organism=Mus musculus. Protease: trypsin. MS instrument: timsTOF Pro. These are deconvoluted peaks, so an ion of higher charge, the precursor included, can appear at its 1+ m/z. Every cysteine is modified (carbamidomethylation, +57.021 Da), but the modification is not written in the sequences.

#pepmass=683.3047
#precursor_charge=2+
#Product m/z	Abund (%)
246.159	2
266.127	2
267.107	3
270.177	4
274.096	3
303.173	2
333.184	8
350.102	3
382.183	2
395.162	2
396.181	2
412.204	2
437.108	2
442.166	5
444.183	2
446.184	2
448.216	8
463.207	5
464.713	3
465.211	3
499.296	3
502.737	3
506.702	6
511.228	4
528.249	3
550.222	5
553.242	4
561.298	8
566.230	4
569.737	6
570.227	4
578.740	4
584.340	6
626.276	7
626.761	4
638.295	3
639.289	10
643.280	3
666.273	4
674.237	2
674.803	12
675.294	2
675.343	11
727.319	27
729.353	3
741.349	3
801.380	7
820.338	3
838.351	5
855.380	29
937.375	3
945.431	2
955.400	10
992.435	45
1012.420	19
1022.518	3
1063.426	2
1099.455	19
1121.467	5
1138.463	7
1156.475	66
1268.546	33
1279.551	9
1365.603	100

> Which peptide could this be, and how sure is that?
1. PFEHQTYCQR (confidence 99%)

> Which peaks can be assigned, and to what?
303.173 is y2 | 446.184 is y3-NH3 | 463.207 is y3 | 511.228 is b4 | 626.276 is y4 | 639.289 is b5 | 727.319 is y5 | 838.351 is y6-NH3 | 855.380 is y6 | 992.435 is y7 | 1063.426 is b8 | 1121.467 is y8 | 1268.546 is y9 | 1365.603 is precursor

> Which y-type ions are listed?
y2, y3, y4, y5, y6, y7, y8 and y9.